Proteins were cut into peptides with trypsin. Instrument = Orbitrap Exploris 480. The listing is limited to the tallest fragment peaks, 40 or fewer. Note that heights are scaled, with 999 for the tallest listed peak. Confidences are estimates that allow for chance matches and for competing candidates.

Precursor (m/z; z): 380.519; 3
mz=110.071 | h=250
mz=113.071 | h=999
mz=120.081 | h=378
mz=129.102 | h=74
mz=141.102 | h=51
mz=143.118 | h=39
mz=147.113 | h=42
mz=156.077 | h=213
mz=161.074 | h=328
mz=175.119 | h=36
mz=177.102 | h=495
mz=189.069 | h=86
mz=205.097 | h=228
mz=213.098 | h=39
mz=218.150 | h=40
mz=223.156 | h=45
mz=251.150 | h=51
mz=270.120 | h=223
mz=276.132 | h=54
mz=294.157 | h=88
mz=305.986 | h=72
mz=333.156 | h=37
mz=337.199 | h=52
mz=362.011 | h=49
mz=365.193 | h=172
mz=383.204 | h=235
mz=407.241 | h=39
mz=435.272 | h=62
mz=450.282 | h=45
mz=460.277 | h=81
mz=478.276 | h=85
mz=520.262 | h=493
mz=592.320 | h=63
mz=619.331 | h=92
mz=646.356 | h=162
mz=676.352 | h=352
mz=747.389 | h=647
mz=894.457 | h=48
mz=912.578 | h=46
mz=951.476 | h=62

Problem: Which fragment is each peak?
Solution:
156.077	y1 +H
213.098	y2 +G
270.120	y3 +G
383.204	y4 +I
520.262	y5 +H
619.331	y6 +V
676.352	y7 +G
747.389	y8 +A
894.457	y9 +F
951.476	y10 +G
189.069	b2 +GM
365.193	y4-H2O
161.074	a2
177.102	int GF-CO
205.097	int GF
223.156	int HI-CO
251.150	int HI
276.132	int GFA
294.157	int GVH
333.156	int GFAG
407.241	int GVHI
110.071	immonium H
120.081	immonium F

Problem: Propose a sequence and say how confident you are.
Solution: GMGFAGVHIGGH (0.99)

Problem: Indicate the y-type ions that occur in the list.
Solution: y1, y2, y3, y4, y5, y6, y7, y8, y9 and y10.

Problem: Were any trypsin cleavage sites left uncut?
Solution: Missed cleavages: none.